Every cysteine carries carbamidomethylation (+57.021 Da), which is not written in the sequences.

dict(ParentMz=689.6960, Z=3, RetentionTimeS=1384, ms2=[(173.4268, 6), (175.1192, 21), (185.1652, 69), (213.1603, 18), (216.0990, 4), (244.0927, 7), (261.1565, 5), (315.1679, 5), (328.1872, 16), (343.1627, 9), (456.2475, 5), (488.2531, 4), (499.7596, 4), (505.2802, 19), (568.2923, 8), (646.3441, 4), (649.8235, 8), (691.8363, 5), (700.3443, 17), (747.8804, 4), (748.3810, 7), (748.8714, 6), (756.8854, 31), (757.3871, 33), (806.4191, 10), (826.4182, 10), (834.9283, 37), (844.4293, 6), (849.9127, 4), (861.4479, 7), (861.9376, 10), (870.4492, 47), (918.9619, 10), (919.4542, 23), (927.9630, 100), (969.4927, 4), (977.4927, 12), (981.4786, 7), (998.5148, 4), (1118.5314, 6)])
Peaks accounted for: y1 = 175.12, y4 = 505.28, y7 = 861.45, y8 = 998.51, y8++ = 499.76, y9++ = 568.29, y10++ = 649.82, y11++ = 700.34, y12++ = 756.89, y13++ = 806.42, y14++ = 834.93, y15++ = 870.45, y16++ = 927.96, y17++ = 977.49, b2 = 213.16, b3 = 328.19, b5 = 456.25, y4-NH3 = 488.25, y7-NH3 = 844.43, y8-NH3 = 981.48, y9-NH3 = 1118.53, y11-NH3++ = 691.84, y12-H2O++ = 747.88, y12-NH3++ = 748.38, y14-NH3++ = 826.42, y15-NH3++ = 861.94, y16-H2O++ = 918.96, y16-NH3++ = 919.45, a2 = 185.17, DAG internal = 244.09, VDAG internal = 343.16, y12++ isotope = 757.39
First choice: LVDAGVLTYHHNLESSRR [0.99]
Monoisotopic mass: 2066.0657 Da | Mass error: +0.2 ppm | Share of listed intensity explained: 94% | Protein match: Biotin synthase (bioB, Q8REU0) | Taxon: Fusobacterium nucleatum | Precursor neutral mass: 2066.066 Da | Stretches of unproven order: N12-E14, S15-R17

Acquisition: Sample source (organism): Fusobacterium nucleatum subsp. nucleatum ATCC 23726. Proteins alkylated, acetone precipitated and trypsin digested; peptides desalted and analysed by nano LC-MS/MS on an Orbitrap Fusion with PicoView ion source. Sample conditions: strain: ATCC 23726. Proteins were digested with trypsin. These are HCD spectra acquired on Orbitrap Fusion.